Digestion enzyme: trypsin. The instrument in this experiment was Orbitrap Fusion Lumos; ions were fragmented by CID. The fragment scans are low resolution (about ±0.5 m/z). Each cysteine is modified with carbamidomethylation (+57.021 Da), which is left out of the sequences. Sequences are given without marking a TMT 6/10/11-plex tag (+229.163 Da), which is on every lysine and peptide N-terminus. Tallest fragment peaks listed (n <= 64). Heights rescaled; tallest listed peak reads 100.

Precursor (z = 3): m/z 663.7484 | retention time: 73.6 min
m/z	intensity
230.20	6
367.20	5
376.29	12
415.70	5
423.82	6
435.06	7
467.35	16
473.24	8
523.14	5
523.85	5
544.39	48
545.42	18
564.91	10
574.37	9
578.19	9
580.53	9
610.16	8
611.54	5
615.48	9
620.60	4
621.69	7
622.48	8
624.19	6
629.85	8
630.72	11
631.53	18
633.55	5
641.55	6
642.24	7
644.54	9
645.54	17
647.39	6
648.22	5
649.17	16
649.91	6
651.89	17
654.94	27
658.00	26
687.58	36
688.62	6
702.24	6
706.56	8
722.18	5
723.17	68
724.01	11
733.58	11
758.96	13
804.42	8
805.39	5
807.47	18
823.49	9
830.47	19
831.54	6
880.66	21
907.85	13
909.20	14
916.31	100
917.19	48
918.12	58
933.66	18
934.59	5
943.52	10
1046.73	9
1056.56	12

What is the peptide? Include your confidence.
NETQQIISLKK - 99%

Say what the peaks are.
y1 (376.29) | b5^2 (415.70) | y3^2 (423.82) | b2 (473.24) | y5^2 (523.85) | b3 (574.37) | y6^2 (580.53) | y7^2 (644.54) | precursor-H2O^3 (658.00) | b4 (702.24) | y2 (733.58) | y9^2 (758.96) | b10^2 (807.47) | y10^2 (823.49) | b5 (830.47) | b5 iso1 (831.54) | y4 (933.66) | y4 iso1 (934.59) | b6 (943.52) | y5 (1046.73) | b7 (1056.56)